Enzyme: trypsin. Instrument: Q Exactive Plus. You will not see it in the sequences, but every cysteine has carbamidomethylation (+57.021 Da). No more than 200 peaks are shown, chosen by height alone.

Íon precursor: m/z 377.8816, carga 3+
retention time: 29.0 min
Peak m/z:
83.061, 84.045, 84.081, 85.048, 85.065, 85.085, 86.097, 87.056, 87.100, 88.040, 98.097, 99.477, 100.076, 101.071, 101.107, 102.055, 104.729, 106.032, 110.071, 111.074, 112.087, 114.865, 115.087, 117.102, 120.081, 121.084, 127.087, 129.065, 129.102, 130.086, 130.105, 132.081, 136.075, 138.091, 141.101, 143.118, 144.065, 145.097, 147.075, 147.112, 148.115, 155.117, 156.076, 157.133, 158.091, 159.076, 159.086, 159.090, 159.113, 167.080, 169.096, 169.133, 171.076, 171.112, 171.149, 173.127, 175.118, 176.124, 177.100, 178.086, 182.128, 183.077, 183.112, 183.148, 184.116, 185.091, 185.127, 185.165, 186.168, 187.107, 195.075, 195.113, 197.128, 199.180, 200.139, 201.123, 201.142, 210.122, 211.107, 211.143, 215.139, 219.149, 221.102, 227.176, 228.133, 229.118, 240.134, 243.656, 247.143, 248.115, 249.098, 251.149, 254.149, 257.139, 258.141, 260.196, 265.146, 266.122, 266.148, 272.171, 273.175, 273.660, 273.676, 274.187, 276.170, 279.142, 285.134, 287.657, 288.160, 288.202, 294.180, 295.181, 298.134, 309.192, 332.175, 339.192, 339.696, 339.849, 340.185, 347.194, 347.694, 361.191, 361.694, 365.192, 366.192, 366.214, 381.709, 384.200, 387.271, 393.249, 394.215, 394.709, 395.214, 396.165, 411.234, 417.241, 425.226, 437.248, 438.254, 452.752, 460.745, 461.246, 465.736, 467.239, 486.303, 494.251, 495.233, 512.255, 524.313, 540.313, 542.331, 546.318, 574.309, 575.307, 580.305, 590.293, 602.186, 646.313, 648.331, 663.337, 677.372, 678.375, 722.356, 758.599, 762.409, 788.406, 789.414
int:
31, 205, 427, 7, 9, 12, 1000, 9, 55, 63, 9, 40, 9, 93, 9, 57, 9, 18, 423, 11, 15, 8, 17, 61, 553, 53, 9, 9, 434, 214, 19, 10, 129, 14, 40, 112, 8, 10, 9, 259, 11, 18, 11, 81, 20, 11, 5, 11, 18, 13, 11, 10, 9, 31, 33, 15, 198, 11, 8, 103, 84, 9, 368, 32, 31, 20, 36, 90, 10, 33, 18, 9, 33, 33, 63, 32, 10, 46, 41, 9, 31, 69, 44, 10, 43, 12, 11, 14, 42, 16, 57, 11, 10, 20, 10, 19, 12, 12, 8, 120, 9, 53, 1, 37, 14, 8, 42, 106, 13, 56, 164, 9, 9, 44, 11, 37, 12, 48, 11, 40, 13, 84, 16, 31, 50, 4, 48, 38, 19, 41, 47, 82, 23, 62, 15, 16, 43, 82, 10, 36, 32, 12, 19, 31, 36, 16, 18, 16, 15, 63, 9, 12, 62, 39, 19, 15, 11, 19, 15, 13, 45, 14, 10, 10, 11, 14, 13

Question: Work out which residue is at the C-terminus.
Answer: Lysine (K).

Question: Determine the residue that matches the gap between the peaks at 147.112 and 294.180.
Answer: For a gap of 147.068, the match is phenylalanine (F), with residue mass 147.068.

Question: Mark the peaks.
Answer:
  147.112 y1 +K
  294.180 y2 +F
  393.249 y3 +V
  197.128 y3++
  540.313 y4 +F
  677.372 y5 +H
  339.192 y5++
  452.752 y7++ +VQ
  228.133 b2 +QV
  129.102 y1-H2O
  130.086 y1-NH3
  276.170 y2-H2O
  788.406 y6-NH3
  394.709 y6-NH3++
  210.122 b2-H2O
  211.107 b2-NH3
  309.192 b3-H2O
  437.248 b4-H2O
  574.309 b5-H2O
  287.657 b5-H2O++
  722.356 b6-NH3
  361.191 b6-H2O++
  101.071 a1
  200.139 a2
  365.192 int. VQH
  384.200 int. HFV
  84.045 immonium Q-NH3
  84.081 immonium K-NH3
  101.107 immonium K
  110.071 immonium H
  120.081 immonium F
  85.048 immonium Q-NH3 13C
  85.085 immonium K-NH3 13C
  111.074 immonium H 13C
  121.084 immonium F 13C
  130.105 y1-H2O 13C
  148.115 y1 13C
  201.142 a2 13C
  288.160 b5-H2O++ 13C
  295.181 y2 13C
  339.696 y5++ 13C
  361.694 b6-H2O++ 13C
  395.214 y6-NH3++ 13C
  438.254 b4-H2O 13C
  575.307 b5-H2O 13C
  678.375 y5 13C
  789.414 y6-NH3 13C

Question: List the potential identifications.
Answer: QVVQHFVFK (99%)

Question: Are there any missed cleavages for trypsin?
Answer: No missed sites.

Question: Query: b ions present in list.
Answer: b2.